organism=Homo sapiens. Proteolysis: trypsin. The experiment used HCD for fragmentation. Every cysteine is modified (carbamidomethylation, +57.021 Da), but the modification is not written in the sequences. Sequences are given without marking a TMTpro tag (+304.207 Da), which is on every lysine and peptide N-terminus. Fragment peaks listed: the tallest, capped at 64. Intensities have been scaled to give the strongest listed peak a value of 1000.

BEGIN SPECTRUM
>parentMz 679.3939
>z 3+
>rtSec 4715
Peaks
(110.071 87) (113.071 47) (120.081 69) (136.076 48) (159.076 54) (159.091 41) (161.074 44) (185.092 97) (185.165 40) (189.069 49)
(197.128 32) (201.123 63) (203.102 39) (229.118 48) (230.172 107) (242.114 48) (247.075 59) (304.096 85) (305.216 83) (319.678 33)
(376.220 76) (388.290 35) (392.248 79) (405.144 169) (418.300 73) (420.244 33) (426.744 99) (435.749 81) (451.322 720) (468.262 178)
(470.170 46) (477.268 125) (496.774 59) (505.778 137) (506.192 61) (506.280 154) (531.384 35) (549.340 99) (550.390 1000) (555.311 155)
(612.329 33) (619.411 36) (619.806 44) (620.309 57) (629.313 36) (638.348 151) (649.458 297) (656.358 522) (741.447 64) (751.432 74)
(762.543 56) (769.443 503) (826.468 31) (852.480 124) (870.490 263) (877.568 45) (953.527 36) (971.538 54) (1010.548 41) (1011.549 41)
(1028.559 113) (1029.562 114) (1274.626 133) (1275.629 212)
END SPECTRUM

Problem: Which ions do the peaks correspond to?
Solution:
136.08 imm. Y
159.08 internal TG
161.07 internal GM-28
185.09 internal TT-18
189.07 internal GM
201.12 internal DL-28
203.10 internal TT
229.12 internal DL
247.08 internal MD
304.10 internal GMD
305.22 intact tag
392.25 b1
405.14 internal TGMD
451.32 y1
550.39 y2
555.31 b2
638.35 b3-18
649.46 y3
656.36 b3
741.45 a4
751.43 b4-18
762.54 y4
769.44 b4
852.48 b5-18
870.49 b5
877.57 y5
953.53 b6-18
971.54 b6
1010.55 b7-18
1011.55 b7-18+i
1028.56 b7
1029.56 b7+i
1274.63 b9

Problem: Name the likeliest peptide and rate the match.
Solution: SYTLTTGMDLVVK
Reliability: 99%
Next best: none in contention

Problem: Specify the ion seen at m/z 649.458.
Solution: Assignment for m/z 649.458: y3, i.e. the last 3 residues (VVK), charge 1+.

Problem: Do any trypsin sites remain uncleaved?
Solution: Count: 0.

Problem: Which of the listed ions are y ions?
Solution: y1, y2, y3, y4 and y5.